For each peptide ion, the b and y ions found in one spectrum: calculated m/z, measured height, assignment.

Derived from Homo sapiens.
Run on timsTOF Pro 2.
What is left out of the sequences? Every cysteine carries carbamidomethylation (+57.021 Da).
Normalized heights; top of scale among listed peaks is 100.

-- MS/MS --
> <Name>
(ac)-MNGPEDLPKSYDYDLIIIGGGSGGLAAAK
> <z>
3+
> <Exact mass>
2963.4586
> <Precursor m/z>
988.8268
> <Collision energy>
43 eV
| M/Z | Height (%) | Annotation |
| :--- | :--- | :--- |
| 289.187 | 29 | y3+ |
| 479.769 | 36 | y12++ |
| 536.311 | 40 | y13++ |
| 587.351 | 21 | y7+ |
| 674.383 | 27 | y8+ |
| 686.245 | 30 | b6+ |
| 731.405 | 36 | y9+ |
| 776.835 | 32 | b13++ |
| 788.426 | 28 | y10+ |
| 788.441 | 15 | y17++ |
| 799.329 | 21 | b7+ |
| 834.348 | 26 | b14++ |
| 845.448 | 100 | y11+ |
| 890.890 | 31 | b15++ |
| 947.432 | 33 | b16++ |
| 958.532 | 15 | y12+ |
| 1003.974 | 22 | b17++ |
| 1060.516 | 29 | b18++ |
| 1071.616 | 9 | y13+ |
| 1189.565 | 28 | b22++ |
| 1389.599 | 21 | b12+ |
| 1667.689 | 13 | b14+ |

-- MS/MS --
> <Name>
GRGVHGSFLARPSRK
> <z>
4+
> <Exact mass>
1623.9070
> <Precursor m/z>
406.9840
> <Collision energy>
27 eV
| M/Z | Height (%) | Annotation |
| :--- | :--- | :--- |
| 370.220 | 64 | b4+ |
| 487.299 | 15 | y4+ |
| 487.798 | 100 | y8++ |
| 507.279 | 83 | b5+ |
| 531.314 | 61 | y9++ |
| 559.825 | 85 | y10++ |
| 564.300 | 46 | b6+ |

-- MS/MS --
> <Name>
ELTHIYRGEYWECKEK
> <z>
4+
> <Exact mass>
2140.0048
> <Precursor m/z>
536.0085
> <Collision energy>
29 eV
| M/Z | Height (%) | Annotation |
| :--- | :--- | :--- |
| 243.134 | 71 | b2+ |
| 276.155 | 47 | y2+ |
| 282.644 | 82 | y4++ |
| 550.280 | 67 | b9++ |
| 564.281 | 93 | y4+ |
| 594.325 | 52 | b5+ |
| 631.812 | 84 | b10++ |
| 693.324 | 100 | y5+ |
| 724.852 | 37 | b11++ |
| 757.388 | 63 | b6+ |
| 774.351 | 80 | y11++ |
| 830.893 | 92 | y12++ |
| 879.403 | 34 | y6+ |
| 899.422 | 49 | y13++ |

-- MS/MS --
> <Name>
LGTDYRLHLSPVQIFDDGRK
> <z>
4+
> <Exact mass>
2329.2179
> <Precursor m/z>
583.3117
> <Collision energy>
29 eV
| M/Z | Height (%) | Annotation |
| :--- | :--- | :--- |
| 369.182 | 74 | y6++ |
| 387.187 | 71 | b4+ |
| 475.262 | 64 | y4+ |
| 478.751 | 85 | b8++ |
| 578.809 | 100 | b10++ |
| 587.814 | 69 | y10++ |
| 590.289 | 69 | y5+ |
| 631.330 | 61 | y11++ |
| 676.870 | 74 | b12++ |
| 737.358 | 54 | y6+ |
| 740.899 | 85 | b13++ |
| 797.441 | 66 | b14++ |
| 850.442 | 65 | y7+ |
| 928.489 | 46 | b16++ |
| 956.495 | 69 | b8+ |
| 978.500 | 54 | y8+ |
| 1014.513 | 42 | b18++ |
| 1069.579 | 43 | b9+ |
| 1156.611 | 15 | b10+ |

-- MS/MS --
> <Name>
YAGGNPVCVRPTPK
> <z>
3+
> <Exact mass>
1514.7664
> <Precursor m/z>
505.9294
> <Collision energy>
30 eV
| M/Z | Height (%) | Annotation |
| :--- | :--- | :--- |
| 244.166 | 92 | y2+ |
| 429.237 | 48 | y7++ |
| 442.266 | 62 | y4+ |
| 463.194 | 28 | b5+ |
| 478.771 | 97 | y8++ |
| 527.297 | 92 | y9++ |
| 584.319 | 58 | y10++ |
| 598.367 | 47 | y5+ |
| 612.830 | 96 | y11++ |
| 641.340 | 94 | y12++ |
| 676.859 | 100 | y13++ |
| 697.436 | 43 | y6+ |
| 857.466 | 53 | y7+ |
| 956.535 | 39 | y8+ |
| 1053.587 | 6 | y9+ |

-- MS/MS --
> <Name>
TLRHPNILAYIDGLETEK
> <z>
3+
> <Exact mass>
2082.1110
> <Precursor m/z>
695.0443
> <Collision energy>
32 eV
| M/Z | Height (%) | Annotation |
| :--- | :--- | :--- |
| 360.201 | 29 | b6++ |
| 416.743 | 85 | b7++ |
| 473.285 | 53 | b8++ |
| 506.246 | 46 | y4+ |
| 508.299 | 43 | b4+ |
| 508.804 | 86 | b9++ |
| 534.266 | 100 | y9++ |
| 676.351 | 50 | y6+ |
| 704.391 | 46 | b12++ |
| 732.902 | 52 | b13++ |
| 791.378 | 76 | y7+ |
| 904.462 | 65 | y8+ |
| 904.489 | 39 | b16++ |
| 1067.526 | 50 | y9+ |
| 1251.647 | 31 | y11+ |

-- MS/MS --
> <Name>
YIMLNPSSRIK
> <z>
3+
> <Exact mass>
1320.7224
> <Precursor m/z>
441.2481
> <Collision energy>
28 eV
| M/Z | Height (%) | Annotation |
| :--- | :--- | :--- |
| 401.233 | 100 | y7++ |
| 503.330 | 68 | y4+ |
| 579.837 | 60 | y10++ |
| 590.362 | 43 | y5+ |
| 687.415 | 82 | y6+ |
| 801.458 | 44 | y7+ |